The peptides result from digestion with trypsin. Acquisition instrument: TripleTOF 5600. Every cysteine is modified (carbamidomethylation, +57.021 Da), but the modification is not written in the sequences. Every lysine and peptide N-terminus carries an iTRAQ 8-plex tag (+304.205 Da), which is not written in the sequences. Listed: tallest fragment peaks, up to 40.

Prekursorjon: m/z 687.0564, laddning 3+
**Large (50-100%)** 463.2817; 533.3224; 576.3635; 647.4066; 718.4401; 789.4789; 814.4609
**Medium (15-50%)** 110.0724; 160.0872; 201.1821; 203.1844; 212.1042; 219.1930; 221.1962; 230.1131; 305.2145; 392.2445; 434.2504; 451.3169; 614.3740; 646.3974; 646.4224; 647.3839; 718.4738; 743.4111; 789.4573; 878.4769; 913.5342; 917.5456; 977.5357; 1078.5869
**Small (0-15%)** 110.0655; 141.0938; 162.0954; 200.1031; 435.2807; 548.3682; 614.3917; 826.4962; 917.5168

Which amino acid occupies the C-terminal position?
Lysine (K)

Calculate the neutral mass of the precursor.
Mass (neutral) 2058.147 Da, computed as (m/z − 1.00728) × 3.

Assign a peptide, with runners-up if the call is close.
SALAAAQTQVAEYK
Confidence: very high
Lower-ranked matches: none in contention

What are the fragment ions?
internal AQ: 200.1031
internal QT-H2O: 212.1042
internal QT: 230.1131
cleaved tag: 305.2145
b1: 392.2445
a2: 435.2807
y1: 451.3169
b2: 463.2817
a3: 548.3682
b3: 576.3635
y2: 614.3740
b4: 647.4066
b5: 718.4401
y3: 743.4111
b6: 789.4789
y4: 814.4609
y5: 913.5342
b7: 917.5456